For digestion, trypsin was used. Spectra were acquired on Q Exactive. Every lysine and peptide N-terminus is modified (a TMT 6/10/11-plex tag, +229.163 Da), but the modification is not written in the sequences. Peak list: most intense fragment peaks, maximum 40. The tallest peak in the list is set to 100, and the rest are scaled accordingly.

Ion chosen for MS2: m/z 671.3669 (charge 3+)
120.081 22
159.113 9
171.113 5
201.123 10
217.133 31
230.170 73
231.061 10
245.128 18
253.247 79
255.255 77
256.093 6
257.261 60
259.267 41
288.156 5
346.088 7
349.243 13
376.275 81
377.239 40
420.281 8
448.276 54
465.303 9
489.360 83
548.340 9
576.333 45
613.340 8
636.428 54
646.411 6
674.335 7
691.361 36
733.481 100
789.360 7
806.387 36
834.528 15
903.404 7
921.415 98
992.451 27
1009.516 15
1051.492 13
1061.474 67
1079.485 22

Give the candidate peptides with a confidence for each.
FAQDDDASVTPFLK [0.99]

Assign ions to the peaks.
120.08 -> Imm-F, 201.12 -> int(VT), 217.13 -> int(PF-CO), 230.17 -> cleaved tag, 231.06 -> int(DD), 245.13 -> int(PF), 288.16 -> int(SVT), 346.09 -> int(DDD), 349.24 -> a1, 376.28 -> y1, 377.24 -> b1, 420.28 -> a2, 448.28 -> b2, 489.36 -> y2, 548.34 -> a3, 576.33 -> b3, 636.43 -> y3, 674.34 -> b4-NH3, 691.36 -> b4, 733.48 -> y4, 789.36 -> b5-NH3, 806.39 -> b5, 834.53 -> y5, 903.40 -> b6-H2O, 921.42 -> b6, 992.45 -> b7, 1051.49 -> a8, 1061.47 -> b8-H2O, 1079.49 -> b8

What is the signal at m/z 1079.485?
The signal at m/z 1079.485 is annotated b8: the first 8 residues (FAQDDDAS), charge 1+.

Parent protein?
Uncharacterized protein (KIW84_058437, A0A9D4X7D9, Pisum sativum), residues 265 to 278.

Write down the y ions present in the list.
y1, y2, y3, y4 and y5.